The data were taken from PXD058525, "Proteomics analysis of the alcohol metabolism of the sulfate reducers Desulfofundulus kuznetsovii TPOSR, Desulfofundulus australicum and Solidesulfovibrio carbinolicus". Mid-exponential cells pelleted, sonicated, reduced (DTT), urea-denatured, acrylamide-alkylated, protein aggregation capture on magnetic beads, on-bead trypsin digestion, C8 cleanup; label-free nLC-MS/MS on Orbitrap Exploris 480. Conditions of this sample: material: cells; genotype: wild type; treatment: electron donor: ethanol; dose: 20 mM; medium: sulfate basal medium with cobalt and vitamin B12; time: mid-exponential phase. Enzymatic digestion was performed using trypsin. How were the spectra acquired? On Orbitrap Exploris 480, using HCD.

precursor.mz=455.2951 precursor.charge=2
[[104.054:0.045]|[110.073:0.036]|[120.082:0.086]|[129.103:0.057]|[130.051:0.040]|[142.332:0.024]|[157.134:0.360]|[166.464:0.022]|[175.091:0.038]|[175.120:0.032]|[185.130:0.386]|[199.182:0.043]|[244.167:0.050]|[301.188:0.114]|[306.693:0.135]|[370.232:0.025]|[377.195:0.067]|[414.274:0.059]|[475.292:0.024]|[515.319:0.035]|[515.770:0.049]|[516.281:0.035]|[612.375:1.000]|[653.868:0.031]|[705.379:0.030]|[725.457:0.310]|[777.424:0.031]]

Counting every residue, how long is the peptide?
The peptide is 9 residues long.

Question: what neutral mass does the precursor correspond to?
908.576 Da. Working: subtract the proton mass 1.00728 from the m/z, then multiply by 2.

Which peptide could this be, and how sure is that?
ALLPTLGPK, probability 99%

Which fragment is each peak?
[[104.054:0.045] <none>|[110.073:0.036] <none>|[120.082:0.086] <none>|[129.103:0.057] <y_1-H2O>|[130.051:0.040] <none>|[142.332:0.024] <none>|[157.134:0.360] <a_2>|[166.464:0.022] <none>|[175.091:0.038] <none>|[175.120:0.032] <none>|[185.130:0.386] <b_2>|[199.182:0.043] <none>|[244.167:0.050] <y_2>|[301.188:0.114] <y_3>|[306.693:0.135] <y_6(2+)>|[370.232:0.025] <none>|[377.195:0.067] <none>|[414.274:0.059] <y_4>|[475.292:0.024] <none>|[515.319:0.035] <y_5>|[515.770:0.049] <none>|[516.281:0.035] <none>|[612.375:1.000] <y_6>|[653.868:0.031] <none>|[705.379:0.030] <none>|[725.457:0.310] <y_7>|[777.424:0.031] <none>]

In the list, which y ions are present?
y2, y3, y4, y5, y6 and y7.

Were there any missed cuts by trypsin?
Count: 0.

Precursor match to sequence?
Calc. m/z 455.2920, error +6.7 ppm.